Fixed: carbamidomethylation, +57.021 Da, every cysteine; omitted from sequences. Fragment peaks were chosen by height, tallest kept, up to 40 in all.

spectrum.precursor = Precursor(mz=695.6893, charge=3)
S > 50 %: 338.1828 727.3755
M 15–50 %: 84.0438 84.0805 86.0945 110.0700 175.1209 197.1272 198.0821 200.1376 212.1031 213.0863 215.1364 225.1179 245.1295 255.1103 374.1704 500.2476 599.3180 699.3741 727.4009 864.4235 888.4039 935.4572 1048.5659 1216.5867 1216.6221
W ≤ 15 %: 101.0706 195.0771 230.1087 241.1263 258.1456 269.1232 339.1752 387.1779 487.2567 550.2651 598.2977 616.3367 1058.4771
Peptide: DRVEVQHALM(+15.99)PFELQEK
ID confidence: 90%
Lower-ranked matches: none in contention
Modifications: oxidation on M10
Chemical formula: C91H145N25O29S
Calculated mass: 2084.0361 Da
Precursor mass error: +4.8 ppm
Bonds covered: 7 of 16
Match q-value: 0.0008
Observed mass: 2084.046 Da
Identified fragments: {"b6": 727.3755, "imm H": 110.0700, "b4": 500.2476, "b7": 864.4235, "imm L/I": 86.0945, "PFE internal": 374.1704, "imm E-18": 84.0438, "b2-17": 255.1103, "b5": 599.3180, "b8": 935.4572, "imm K-17": 84.0805, "b9": 1048.5659, "b10^2": 598.2977, "PFEL internal": 487.2567, "y2-18": 258.1456, "imm Q": 101.0706}

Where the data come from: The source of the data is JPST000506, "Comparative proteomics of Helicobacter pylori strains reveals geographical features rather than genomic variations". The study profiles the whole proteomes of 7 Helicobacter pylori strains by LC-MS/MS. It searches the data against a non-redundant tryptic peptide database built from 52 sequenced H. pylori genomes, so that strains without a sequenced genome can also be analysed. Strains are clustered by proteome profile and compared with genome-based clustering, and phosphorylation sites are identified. The sample: organism: Helicobacter pylori. Proteolysis: trypsin.